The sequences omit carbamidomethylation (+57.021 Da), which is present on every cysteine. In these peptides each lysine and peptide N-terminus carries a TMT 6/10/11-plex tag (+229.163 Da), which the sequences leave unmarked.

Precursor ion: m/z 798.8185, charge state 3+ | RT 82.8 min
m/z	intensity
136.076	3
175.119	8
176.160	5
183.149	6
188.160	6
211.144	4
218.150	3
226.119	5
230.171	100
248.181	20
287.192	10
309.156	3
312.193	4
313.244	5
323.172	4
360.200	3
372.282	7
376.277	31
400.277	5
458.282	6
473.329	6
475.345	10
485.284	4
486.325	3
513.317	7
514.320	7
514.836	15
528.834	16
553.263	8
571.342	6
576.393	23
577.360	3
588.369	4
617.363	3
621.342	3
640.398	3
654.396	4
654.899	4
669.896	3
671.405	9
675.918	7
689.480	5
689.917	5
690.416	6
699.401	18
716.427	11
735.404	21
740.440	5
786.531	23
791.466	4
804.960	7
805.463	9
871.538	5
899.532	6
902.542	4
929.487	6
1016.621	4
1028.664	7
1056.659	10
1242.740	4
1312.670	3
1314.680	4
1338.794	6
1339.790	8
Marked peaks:
- 376.277: y1+ +K
- 475.345: y2+ +V
- 576.393: y3+ +T
- 689.480: y4+ +I
- 786.531: y5+ +P
- 1016.621: y7+ +TE
- 1338.794: y11+
- 669.896: y11++
- 287.192: b1+ +G
- 400.277: b2+ +L
- 514.320: b3+ +N
- 571.342: b4+ +G
- 699.401: b5+ +Q
- 1056.659: b6+ +K
- 528.834: b6++
- 577.360: b7++ +P
- 654.396: b9++ +PG
- 689.917: b10++ +A
- 740.440: b11++ +T
- 804.960: b12++ +E
- 372.282: a2+
- 486.325: a3+
- 671.405: a5+
- 1028.664: a6+
- 226.119: PGA internal
- 312.193: PIT internal
- 323.172: PPGA internal
- 553.263: PPGATE internal
- 640.398: GQKP internal
- 230.171: intact tag
- 654.899: b9++ isotope
- 690.416: b10++ isotope
- 805.463: b12++ isotope
- 1339.790: y11+ isotope
Top hit: GLNGQKPPGATEPITVK (confidence 99%)
Mods: only the fixed ones
Chemical formula: C99[13C]12H187N24[15N]3O30
Error: +3.6 ppm
Intensity explained: 66%
Backbone bonds with an ion: 15 of 16
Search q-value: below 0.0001
Protein match: ELAV-like protein 2 (Elavl2, Q60899)
Residues the ladder does not order: P8-G9

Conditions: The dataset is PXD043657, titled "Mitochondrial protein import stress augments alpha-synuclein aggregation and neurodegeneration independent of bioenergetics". The sample was taken from Mus musculus. The sample: material: spinal cord, Triton X-100 insoluble fraction; extract: 0.5% Triton X-100 insoluble fraction. Enzyme: trypsin. Run on Orbitrap Fusion Lumos.